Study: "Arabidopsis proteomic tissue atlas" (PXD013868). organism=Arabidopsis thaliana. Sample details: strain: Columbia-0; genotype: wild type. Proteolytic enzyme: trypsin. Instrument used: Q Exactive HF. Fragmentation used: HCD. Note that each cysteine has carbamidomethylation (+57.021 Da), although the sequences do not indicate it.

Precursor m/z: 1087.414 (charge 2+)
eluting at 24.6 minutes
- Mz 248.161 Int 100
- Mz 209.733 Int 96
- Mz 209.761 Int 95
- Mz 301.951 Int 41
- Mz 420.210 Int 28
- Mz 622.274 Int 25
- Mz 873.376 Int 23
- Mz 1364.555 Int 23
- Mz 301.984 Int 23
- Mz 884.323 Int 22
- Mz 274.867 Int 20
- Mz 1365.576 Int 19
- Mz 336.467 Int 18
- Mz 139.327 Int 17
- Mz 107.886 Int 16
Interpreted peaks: 248.161: y2, 420.210: y4, 622.274: y6, 873.376: y8, 1364.555: y13, 884.323: y17^2
Candidate peptides:
1) AGYDGCDASSSTENHSDGDTK [0.90]
Mods: only the fixed ones; Cleavages seen: 6 of 20; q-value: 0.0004; Observed mass: 2172.813 Da